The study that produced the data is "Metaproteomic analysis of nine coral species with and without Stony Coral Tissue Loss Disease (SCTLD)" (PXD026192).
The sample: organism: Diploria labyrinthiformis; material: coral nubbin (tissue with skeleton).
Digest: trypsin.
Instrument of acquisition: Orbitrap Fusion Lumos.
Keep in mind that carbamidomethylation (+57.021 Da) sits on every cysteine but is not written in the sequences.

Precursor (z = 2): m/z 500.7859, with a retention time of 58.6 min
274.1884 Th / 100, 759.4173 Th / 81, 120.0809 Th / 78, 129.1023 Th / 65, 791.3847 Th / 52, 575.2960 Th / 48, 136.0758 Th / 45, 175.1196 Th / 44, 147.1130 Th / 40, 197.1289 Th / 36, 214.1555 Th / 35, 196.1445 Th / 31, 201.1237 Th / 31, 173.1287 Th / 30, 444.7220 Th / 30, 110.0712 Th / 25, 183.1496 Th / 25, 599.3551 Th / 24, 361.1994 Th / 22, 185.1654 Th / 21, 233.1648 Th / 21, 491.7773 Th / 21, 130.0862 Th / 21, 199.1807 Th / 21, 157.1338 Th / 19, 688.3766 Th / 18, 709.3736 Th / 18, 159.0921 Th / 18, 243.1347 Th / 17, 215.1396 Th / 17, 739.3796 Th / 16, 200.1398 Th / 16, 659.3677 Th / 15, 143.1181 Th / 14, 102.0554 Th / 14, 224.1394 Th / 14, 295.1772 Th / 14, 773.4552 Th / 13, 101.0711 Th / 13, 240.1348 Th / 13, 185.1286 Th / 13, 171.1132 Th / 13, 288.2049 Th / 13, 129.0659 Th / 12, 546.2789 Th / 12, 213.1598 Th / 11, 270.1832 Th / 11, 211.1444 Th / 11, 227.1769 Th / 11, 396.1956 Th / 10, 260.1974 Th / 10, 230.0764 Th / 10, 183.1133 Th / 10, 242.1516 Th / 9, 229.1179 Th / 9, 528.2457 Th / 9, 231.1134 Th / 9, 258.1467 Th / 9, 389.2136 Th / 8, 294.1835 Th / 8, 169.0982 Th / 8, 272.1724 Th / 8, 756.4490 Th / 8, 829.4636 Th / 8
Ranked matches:
1) QLAIWDVR	99%
Theoretical neutral mass: 999.5502 Da | Matched intensity: 31% | Backbone bonds with an ion: 6 of 7 | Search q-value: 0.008 | Measured neutral mass: 999.557 Da | Stretches of unproven order: Q1-L2
Ions assigned: {"a1": 101.07, "imm(W)": 159.09, "y1": 175.12, "a2": 214.16, "b2-H2O": 224.14, "b2": 242.15, "y2": 274.19, "b3-H2O": 295.18, "y3": 389.21, "precursor-H2O++": 491.78, "y4": 575.30, "y5": 688.38, "b6-H2O": 709.37, "y6": 759.42}